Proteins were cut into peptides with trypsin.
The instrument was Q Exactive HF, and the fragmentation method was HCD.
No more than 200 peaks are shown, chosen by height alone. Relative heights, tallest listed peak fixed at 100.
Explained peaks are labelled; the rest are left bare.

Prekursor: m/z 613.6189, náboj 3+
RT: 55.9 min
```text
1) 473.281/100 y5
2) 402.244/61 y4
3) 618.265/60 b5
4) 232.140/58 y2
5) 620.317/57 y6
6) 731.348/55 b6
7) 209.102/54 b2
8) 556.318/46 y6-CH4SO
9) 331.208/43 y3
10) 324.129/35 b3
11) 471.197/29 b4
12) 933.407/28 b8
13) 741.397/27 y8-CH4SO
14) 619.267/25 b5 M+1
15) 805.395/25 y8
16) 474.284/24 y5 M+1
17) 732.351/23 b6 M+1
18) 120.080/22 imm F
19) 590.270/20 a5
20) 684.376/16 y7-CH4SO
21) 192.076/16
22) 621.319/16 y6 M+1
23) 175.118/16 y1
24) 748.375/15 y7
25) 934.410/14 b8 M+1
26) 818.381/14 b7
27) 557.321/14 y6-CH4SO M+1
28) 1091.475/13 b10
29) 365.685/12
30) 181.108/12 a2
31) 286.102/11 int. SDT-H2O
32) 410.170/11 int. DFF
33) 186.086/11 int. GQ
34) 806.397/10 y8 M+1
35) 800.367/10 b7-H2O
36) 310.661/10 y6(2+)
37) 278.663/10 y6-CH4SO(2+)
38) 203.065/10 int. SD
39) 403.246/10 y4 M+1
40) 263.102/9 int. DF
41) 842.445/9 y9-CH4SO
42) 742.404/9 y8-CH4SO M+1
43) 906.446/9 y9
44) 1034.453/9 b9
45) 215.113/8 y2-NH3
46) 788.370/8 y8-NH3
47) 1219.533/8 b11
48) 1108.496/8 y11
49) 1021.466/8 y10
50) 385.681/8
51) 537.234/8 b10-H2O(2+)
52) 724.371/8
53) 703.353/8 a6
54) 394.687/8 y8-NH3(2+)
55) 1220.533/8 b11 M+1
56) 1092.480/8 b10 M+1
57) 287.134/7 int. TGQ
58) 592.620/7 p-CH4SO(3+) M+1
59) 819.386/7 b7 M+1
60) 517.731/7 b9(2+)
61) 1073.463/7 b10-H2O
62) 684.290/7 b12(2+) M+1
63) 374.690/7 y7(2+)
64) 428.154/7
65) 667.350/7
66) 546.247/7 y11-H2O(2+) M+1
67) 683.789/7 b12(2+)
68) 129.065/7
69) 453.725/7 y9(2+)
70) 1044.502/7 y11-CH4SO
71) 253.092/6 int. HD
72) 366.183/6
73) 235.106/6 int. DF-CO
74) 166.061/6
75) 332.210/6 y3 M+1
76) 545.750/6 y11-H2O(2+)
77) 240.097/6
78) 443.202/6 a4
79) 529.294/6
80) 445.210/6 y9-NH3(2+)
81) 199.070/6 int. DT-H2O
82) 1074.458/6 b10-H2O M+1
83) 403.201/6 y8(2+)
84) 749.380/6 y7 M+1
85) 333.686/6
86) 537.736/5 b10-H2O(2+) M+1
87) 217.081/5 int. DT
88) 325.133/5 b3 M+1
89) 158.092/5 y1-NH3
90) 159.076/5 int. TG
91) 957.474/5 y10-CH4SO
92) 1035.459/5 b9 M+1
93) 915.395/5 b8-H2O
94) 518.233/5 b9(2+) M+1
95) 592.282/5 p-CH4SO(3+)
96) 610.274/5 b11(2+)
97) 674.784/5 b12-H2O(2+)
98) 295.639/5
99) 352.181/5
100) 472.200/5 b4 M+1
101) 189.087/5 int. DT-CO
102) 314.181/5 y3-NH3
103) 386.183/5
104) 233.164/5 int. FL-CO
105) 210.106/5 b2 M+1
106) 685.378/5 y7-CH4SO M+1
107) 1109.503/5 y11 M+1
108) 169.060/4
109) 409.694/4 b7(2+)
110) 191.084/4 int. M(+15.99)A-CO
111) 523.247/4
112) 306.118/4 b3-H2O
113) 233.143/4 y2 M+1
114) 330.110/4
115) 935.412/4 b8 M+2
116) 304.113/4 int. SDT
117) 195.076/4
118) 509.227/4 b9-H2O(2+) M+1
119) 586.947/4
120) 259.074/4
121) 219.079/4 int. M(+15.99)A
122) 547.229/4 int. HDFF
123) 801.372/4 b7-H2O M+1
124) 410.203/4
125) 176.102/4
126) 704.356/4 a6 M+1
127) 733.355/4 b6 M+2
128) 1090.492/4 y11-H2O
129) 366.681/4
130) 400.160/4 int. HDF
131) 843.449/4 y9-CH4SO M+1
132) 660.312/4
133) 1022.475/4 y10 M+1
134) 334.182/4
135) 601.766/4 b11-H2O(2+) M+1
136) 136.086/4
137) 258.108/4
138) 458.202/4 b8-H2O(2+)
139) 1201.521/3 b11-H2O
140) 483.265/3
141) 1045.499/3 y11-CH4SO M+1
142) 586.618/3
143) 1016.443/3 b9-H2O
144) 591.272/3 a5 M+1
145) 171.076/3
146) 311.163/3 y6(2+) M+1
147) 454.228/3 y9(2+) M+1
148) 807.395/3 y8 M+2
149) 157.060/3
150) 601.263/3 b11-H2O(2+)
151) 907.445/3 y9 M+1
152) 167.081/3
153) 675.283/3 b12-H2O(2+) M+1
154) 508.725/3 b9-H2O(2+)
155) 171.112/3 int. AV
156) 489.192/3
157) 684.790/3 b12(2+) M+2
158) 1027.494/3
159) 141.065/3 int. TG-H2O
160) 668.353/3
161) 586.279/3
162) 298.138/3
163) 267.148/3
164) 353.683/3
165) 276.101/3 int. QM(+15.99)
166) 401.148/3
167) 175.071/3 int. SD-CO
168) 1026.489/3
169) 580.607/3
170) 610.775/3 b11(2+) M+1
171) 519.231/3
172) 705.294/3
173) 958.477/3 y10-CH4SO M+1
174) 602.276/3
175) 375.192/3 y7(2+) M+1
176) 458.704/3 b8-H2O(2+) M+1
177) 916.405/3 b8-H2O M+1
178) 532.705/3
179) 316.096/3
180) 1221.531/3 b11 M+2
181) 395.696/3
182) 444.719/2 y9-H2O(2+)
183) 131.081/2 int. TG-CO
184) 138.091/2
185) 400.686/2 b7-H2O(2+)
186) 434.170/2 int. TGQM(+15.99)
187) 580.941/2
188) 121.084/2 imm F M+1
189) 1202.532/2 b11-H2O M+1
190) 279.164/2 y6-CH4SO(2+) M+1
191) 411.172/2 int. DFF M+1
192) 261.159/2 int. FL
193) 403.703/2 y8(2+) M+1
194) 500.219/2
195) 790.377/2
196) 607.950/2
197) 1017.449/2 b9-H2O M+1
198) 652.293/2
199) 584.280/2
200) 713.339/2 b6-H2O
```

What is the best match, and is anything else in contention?
  AHDFFLSDTGQM(+15.99)AAVGR: high

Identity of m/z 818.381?
m/z 818.381 is due to b7, that is, the first 7 residues (AHDFFLS), charge 1+.